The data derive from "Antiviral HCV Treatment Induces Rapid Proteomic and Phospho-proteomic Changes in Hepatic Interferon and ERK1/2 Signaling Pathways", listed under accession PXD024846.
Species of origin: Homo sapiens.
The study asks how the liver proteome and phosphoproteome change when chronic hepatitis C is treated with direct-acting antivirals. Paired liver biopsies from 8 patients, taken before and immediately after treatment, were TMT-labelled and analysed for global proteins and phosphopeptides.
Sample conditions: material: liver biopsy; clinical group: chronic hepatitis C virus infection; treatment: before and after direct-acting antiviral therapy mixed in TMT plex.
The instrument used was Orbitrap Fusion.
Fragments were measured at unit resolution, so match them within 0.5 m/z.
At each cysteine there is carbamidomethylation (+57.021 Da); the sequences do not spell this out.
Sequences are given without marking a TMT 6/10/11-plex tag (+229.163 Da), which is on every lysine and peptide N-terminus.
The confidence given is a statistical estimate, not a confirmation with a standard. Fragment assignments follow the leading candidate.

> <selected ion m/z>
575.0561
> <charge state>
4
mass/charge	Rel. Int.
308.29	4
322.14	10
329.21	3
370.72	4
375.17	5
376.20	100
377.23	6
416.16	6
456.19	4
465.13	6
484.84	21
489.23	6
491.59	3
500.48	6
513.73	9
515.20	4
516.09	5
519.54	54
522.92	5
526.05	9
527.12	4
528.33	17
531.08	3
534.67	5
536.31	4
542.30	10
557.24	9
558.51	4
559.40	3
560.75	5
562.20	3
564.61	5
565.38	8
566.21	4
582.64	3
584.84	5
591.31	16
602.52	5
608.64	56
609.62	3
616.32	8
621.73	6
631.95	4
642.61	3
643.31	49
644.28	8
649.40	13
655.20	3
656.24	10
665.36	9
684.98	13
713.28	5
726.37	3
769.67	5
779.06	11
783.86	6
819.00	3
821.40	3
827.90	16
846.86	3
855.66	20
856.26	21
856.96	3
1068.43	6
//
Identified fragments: 376.20 y1 +K, 489.23 y2 +I, 656.24 y3 +S[Phospho], 713.28 y4 +G, 565.38 y8²⁺, 621.73 y9²⁺ +L, 665.36 y10²⁺ +S, 827.90 y13²⁺ +PDL, 329.21 b1 +V, 515.20 b3 +SV, 643.31 b5 +GA, 322.14 b5²⁺, 484.84 b8²⁺ +PDL, 528.33 b9²⁺ +S, 649.40 b11²⁺ +LE, 684.98 b12²⁺ +A, 308.29 y4-H3PO4²⁺, 616.32 y10-H3PO4²⁺, 519.54 b9-H2O²⁺, 856.26 b16-H3PO4²⁺, 779.06 y13-H3PO4²⁺ or y12²⁺, 377.23 y1 M+1, 644.28 b5 M+1
Putative peptide: VSVGAPDLSLEASEGS[Phospho]IK
Chance of being right: 95%
Calculated mass: 2296.1969 Da | Precursor mass error: -0.7 ppm | Bond coverage: 12 of 17 | Taxon: Homo sapiens | Precursor neutral mass: 2296.195 Da | Stretches of unproven order: S2-V3, G4-A5, P6-L8, S13-E14